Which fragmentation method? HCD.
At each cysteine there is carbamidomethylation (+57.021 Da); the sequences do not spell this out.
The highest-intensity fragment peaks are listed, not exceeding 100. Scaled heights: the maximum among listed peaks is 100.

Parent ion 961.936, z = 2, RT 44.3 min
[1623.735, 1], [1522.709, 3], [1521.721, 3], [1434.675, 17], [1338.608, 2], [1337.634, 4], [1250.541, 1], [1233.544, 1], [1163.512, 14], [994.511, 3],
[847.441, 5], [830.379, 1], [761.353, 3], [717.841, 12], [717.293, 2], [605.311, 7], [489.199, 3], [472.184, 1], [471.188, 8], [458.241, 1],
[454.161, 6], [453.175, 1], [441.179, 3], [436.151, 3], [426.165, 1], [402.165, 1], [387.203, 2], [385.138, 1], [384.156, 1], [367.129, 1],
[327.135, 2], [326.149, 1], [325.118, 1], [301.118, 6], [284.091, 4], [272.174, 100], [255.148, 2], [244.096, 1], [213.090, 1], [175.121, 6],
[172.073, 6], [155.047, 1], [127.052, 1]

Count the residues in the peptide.
Length: 18 residues.

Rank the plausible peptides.
* GNETSPGGNDFEIFADPR, 0.99

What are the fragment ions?
155.047: b2-17; 172.073: b2; 175.121: y1; 213.090: internal DP; 244.096: internal NE; 255.148: y2-17; 272.174: y2; 284.091: b3-17; 301.118: b3; 326.149: internal PGGN; 384.156: b4-18; 385.138: b4-17; 387.203: y3; 402.165: b4; 441.179: internal PGGND; 458.241: y4; 471.188: b5-18; 489.199: b5; 605.311: y5; 717.841: y13^2; 761.353: y14^2; 847.441: y7; 994.511: y8; 1337.634: y12; 1434.675: y13; 1521.721: y14

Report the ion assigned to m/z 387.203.
m/z 387.203, ion y3, the last 3 residues (DPR), charge 1+.